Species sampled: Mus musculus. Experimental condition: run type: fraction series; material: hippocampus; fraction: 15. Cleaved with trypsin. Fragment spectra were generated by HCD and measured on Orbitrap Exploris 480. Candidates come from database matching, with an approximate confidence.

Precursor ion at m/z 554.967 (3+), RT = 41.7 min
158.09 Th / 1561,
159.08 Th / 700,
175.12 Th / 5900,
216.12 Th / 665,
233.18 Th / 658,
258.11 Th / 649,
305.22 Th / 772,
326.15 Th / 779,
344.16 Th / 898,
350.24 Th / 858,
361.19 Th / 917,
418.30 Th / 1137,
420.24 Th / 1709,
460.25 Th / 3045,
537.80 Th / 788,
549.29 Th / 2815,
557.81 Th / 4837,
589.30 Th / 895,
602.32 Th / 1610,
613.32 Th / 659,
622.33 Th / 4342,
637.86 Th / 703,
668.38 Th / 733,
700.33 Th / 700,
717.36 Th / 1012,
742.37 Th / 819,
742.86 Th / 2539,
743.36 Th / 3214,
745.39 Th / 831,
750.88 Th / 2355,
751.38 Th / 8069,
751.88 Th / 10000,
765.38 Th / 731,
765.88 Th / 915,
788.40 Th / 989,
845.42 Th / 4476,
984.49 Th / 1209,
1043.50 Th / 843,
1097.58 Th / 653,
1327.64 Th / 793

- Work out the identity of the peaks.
    175.12 y1
  361.19 y3
  460.25 y4
  589.30 y5
  717.36 y6
  788.40 y7
  845.42 y8
  557.81 y10^2+
  622.33 y11^2+
  420.24 b1
  549.29 b2
  537.80 b7^2+
  602.32 b8^2+
  158.09 y1-NH3
  344.16 y3-NH3
  700.33 y6-NH3
  984.49 y9-NH3
  1097.58 y10-NH3
  613.32 y11-H2O^2+
  258.11 QE internal
  305.22 tag ion

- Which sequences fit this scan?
  (tmtpro)-DELRGAQEVGER (99%)

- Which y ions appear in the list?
  y1, y3, y4, y5, y6, y7, y8, y10 and y11.

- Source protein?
  Plectin (Plec, Q9QXS1), residues 1296 to 1307.